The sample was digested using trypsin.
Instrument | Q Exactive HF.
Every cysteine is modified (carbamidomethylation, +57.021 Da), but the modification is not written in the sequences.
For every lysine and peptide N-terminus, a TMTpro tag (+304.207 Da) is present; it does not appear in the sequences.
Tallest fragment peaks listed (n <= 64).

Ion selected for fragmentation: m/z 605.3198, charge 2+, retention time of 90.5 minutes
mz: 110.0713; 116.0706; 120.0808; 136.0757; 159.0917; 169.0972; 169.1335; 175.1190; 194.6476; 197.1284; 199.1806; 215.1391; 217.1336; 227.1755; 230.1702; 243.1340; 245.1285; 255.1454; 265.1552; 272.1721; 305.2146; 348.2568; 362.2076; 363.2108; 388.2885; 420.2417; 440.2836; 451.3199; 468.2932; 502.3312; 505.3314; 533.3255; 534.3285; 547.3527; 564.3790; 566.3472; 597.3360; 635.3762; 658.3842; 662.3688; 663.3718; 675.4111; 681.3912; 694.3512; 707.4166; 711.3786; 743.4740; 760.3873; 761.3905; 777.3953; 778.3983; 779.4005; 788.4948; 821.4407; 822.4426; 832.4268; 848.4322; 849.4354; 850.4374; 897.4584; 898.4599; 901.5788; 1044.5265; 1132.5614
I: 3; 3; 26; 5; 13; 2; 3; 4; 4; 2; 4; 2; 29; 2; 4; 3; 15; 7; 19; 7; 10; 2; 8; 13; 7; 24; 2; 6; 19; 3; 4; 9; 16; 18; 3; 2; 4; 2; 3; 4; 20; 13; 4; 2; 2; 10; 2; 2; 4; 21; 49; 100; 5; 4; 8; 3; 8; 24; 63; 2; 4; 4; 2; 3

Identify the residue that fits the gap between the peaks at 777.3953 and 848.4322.
The two peaks differ by 71.0369; this matches alanine (A), residue mass 71.0371.

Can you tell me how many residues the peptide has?
Peptide length = 8 residues.

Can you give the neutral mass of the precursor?
Take the m/z, subtract 1.00728, multiply what remains by 2, and you get 1208.625 Da.

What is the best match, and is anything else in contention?
DLEDAPFV, probability 99%

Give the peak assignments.
immonium F	120.0808
b1+	420.2417
b4+	777.3953
y2+	265.1552
cleaved tag	305.2146
b2+	533.3255
b5+	848.4322
y3+	362.2076
b3+	662.3688
a2+	505.3314